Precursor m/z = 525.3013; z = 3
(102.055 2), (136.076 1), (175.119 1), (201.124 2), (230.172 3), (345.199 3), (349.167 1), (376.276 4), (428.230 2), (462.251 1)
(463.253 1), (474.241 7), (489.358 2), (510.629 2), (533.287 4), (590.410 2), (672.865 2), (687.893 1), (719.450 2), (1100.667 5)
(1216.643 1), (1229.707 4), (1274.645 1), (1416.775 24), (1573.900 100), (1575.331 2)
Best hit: [TMT6plex]-DEPQRETLK[TMT6plex]
Assignment confidence: very high
Modifications: a TMT 6/10/11-plex tag on the N-terminus and a TMT 6/10/11-plex tag on K9
Bond coverage: 6 of 8
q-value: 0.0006
Neutral mass: 1572.882 Da
Fragment assignments:
imm(E) 102.06
cleaved tag 230.17
b1 345.20
y1 376.28
b5(2+) 428.23
b2 474.24
y2 489.36
y3 590.41
y4 719.45
y7 1100.67
y8 1229.71
precursor 1573.90

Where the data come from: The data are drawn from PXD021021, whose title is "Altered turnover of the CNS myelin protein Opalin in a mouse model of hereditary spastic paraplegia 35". The origin of the sample is Mus musculus. Sample details: material: brain myelin; mixed conditions: wild type and FA2H knockout at 6, 13 and 17 months. Protein digestion was performed with trypsin. MS/MS acquired on LTQ Orbitrap Velos. Peaks come from MaxQuant's processed lists, in which most multiply charged fragments are given as 1+.